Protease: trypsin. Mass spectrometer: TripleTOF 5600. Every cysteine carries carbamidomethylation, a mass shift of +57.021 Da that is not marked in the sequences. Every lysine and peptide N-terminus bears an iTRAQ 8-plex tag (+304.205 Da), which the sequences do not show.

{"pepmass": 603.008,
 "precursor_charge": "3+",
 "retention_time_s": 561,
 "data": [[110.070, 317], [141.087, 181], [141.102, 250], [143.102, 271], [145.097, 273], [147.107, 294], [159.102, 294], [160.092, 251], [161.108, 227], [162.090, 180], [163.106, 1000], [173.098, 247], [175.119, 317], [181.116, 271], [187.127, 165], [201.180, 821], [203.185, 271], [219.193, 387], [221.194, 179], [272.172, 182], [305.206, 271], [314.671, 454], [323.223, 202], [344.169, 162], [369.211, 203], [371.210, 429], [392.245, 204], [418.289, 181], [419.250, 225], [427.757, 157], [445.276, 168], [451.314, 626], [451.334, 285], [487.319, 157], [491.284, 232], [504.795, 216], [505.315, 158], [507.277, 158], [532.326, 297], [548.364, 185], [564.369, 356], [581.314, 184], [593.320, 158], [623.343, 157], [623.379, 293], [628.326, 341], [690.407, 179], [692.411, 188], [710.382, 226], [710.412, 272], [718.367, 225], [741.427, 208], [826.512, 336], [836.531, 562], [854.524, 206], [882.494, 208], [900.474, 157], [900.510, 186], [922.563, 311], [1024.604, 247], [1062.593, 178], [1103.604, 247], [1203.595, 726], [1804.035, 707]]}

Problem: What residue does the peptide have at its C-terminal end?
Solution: Lysine (K)

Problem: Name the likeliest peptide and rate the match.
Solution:
* HADLIATASGDK - confident

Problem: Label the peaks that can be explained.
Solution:
| m/z | ion |
|---|---|
| 110.070 | immonium H |
| 314.671 | b3++ |
| 371.210 | b4++ |
| 427.757 | b5++ |
| 451.314 | y1 |
| 504.795 | b7-H2O++ |
| 628.326 | b3 |
| 710.412 | y4 |
| 741.427 | b4 |
| 882.494 | y6 |

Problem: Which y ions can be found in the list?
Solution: y1, y4 and y6.

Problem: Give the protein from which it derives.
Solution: Uncharacterized protein (Ahy_A01g004502, A0A445EW89), residues 77 to 88 (shared; other genes: 1).

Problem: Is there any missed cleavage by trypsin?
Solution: Count: 0.

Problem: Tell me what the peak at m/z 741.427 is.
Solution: Ion: b4. m/z: 741.427. Corresponds to the first 4 residues (HADL), charge 1+.